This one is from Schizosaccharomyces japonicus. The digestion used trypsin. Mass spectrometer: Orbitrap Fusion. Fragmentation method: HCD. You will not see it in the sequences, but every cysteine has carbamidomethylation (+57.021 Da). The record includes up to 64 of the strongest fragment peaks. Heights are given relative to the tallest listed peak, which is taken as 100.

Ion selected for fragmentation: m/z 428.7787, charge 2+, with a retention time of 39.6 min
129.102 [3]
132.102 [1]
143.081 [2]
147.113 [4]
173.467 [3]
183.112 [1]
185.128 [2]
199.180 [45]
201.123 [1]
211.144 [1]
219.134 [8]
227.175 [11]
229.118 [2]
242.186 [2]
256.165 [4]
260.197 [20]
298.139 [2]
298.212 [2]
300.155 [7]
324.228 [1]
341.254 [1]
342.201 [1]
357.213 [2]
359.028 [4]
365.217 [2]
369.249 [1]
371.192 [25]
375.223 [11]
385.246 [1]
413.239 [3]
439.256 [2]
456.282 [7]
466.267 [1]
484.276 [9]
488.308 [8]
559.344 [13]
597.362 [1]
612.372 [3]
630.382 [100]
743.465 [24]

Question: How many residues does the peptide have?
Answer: Length: 8 residues.

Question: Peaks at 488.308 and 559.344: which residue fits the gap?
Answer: Taking the difference yields 71.036, in agreement with alanine (A), residue mass 71.037.

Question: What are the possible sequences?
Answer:
- IIAALDLK [0.99]

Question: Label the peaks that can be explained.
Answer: y1-H2O = 129.102, int. AA = 143.081, y1 = 147.113, int. IA = 185.128, a2 = 199.180, int. LD-CO = 201.123, b2 = 227.175, int. LD = 229.118, y2-H2O = 242.186, int. IAA = 256.165, y2 = 260.197, b3 = 298.212, int. ALD = 300.155, a4 = 341.254, int. LDL = 342.201, y3-H2O = 357.213, b4 = 369.249, int. AALD = 371.192, y3 = 375.223, int. ALDL = 413.239, y4 = 488.308, y5 = 559.344, b6 = 597.362, y6-H2O = 612.372, y6 = 630.382, y7 = 743.465

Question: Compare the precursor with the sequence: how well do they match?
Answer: Since the calculated m/z is 428.7788, the error works out to -0.1 ppm.

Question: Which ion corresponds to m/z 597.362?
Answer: m/z 597.362 is due to b6, that is, the first 6 residues (IIAALD), charge 1+.